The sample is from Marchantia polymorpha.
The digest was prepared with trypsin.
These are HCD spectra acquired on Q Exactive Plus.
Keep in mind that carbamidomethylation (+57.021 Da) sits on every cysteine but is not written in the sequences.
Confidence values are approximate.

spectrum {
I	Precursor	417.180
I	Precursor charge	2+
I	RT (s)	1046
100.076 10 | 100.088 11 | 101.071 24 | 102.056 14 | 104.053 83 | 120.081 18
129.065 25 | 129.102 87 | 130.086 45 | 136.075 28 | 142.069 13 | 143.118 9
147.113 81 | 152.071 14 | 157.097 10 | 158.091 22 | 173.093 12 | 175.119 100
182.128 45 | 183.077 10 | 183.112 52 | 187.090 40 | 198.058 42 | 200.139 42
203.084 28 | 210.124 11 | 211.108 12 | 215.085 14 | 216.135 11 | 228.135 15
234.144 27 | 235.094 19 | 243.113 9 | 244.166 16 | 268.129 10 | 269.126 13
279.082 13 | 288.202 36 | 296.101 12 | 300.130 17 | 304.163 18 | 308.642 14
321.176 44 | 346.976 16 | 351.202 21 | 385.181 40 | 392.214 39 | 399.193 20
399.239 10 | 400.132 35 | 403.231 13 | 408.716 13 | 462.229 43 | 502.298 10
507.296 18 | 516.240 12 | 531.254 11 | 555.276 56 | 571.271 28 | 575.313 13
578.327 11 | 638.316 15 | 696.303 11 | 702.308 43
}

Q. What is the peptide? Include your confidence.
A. MM(+15.99)YASSK
Probability: 85%
Other contenders: M(+15.99)MYASSK [10%]

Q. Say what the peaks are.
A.
ion	m/z
y1+	147.113
y2+	234.144
y3+	321.176
y4+	392.214
y5+	555.276
y6+	702.308
b2+	279.082
y1-H2O+	129.102
y1-NH3+	130.086
y2-H2O+	216.135
y6-CH4SO+	638.316
b2-CH4SO+	215.085
prec-CH4SO++	385.181
immonium M	104.053
immonium Y	136.075

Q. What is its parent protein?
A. ADF-H domain-containing protein (AXG93_2727s1120, A0A176VEX0), residues 158 to 164; number of other genes with the same peptide: 1.

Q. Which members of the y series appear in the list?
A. y1, y2, y3, y4, y5 and y6.

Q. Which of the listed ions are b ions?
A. b2.

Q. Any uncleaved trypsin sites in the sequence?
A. It has none.